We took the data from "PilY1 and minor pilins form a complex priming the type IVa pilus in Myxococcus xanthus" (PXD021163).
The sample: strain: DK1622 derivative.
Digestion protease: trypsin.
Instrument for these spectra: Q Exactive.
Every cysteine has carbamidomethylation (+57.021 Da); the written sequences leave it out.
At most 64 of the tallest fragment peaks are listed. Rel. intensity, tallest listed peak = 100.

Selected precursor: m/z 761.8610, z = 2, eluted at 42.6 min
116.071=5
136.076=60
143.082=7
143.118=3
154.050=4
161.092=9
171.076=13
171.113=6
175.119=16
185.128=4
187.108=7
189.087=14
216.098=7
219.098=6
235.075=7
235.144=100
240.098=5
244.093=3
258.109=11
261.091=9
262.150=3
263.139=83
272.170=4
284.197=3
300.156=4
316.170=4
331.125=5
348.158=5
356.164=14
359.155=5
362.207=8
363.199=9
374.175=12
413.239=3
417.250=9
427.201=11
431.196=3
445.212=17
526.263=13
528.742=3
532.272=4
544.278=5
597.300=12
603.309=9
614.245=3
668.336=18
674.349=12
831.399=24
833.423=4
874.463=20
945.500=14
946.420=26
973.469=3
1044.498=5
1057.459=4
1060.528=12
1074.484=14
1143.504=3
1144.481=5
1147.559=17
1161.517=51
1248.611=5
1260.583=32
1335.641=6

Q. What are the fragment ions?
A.
y1 +R 175.12
y2 +S 262.15
y3 +T 363.20
y4 +Y 526.26
y5 +A 597.30
y6 +A 668.34
y7 +Y 831.40
y8 +D 946.42
y9 +Q 1074.48
y10 +S 1161.52
y11 +V 1260.58
b2 +YV 263.14
b3 +V 362.21
y9-NH3 1057.46
y9-H2O++ 528.74
y10-NH3 1144.48
b10-NH3 1143.50
a2 235.14
internal-AA 143.08
internal-TS-CO 161.09
internal-TS-H2O 171.08
internal-VS 187.11
internal-TS 189.09
internal-SQ 216.10
internal-QD 244.09
internal-SQD 331.13
immonium Y 136.08

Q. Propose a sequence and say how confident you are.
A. YVVSQDYAAYTSR - confident

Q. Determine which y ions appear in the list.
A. y1, y2, y3, y4, y5, y6, y7, y8, y9, y10 and y11.

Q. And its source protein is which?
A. Aromatic amino acid hydroxylase, biopterin-dependent (MXAN_5127, Q1D242), residues 20 to 32.

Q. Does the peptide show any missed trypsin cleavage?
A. No missed cleavages.

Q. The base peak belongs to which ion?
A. You are looking at a2 at m/z 235.144, which corresponds to the first 2 residues (YV), charge 1+, minus CO.